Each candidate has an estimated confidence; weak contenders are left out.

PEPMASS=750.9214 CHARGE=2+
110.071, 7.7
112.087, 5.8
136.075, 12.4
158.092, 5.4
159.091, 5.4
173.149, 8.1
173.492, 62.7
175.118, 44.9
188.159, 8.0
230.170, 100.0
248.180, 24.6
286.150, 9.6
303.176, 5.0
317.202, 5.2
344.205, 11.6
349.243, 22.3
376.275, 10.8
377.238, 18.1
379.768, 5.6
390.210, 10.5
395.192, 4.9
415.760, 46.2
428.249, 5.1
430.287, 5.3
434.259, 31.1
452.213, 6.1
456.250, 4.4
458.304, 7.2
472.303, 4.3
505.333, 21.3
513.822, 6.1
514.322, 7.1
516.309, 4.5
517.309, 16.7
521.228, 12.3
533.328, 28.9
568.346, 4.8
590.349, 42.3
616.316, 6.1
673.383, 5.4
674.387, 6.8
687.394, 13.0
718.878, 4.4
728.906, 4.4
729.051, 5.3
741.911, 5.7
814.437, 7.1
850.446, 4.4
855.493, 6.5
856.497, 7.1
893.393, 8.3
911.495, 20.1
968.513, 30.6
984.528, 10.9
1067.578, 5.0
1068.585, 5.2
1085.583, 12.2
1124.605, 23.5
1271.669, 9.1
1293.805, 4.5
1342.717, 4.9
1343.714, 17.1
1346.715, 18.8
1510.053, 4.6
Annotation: 112.09 -> immonium R-NH3, 158.09 -> y1-NH3, 175.12 -> y1, 230.17 -> cleaved tag, 286.15 -> y2-NH3, 303.18 -> y2, 349.24 -> a1, 377.24 -> b1, 395.19 -> internal PPAE, 434.26 -> b2, 456.25 -> y8++, 505.33 -> a3, 517.31 -> y4, 533.33 -> b3, 590.35 -> b4, 741.91 -> p-H2O++, 814.44 -> y7, 855.49 -> b7, 911.50 -> y8, 968.51 -> y9, 984.53 -> b8, 1067.58 -> y10, 1068.59 -> y10 13C, 1085.58 -> b9, 1124.61 -> y11
Best match: [TMT6plex]-FGVGPPAETIQR
Est. probability: 0.99
Could also be: -
PTMs: a TMT 6/10/11-plex tag on the N-terminus
Monoisotopic mass: 1499.8299 Da
Mass error: -1.1 ppm
Share of listed intensity explained: 55%
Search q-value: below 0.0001
Observed mass: 1499.828 Da
Order taken from the database: P6-A7

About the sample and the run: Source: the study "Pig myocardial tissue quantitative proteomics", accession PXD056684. Organism: Sus scrofa domesticus. Conditions of this sample: strain: Large White; material: myocardial tissue. For digestion, trypsin was used. Fragmentation by HCD; spectra measured on Orbitrap Fusion.